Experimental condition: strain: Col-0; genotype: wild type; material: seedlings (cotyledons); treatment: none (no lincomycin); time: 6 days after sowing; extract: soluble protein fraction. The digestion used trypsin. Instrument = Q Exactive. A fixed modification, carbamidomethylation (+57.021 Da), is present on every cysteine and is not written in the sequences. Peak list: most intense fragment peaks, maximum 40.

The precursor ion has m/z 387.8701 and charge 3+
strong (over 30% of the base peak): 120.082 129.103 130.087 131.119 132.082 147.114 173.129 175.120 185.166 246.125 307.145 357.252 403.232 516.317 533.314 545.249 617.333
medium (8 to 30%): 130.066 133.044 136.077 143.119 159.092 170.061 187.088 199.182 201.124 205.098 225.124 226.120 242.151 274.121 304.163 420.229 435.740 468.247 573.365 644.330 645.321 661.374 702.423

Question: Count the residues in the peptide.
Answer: Residues: 9.

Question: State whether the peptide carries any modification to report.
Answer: No.

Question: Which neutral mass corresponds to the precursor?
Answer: 1160.588 Da; that is (m/z − 1.00728) times 3.

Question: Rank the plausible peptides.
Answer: {"SWEDKLVER": "99%"}

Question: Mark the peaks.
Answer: y1 175.120; y2 304.163; y3 403.232; y4 516.317; b2 274.121; y7-H2O++ 435.740; a2 246.125; W immonium 159.092

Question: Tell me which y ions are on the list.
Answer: y1, y2, y3 and y4.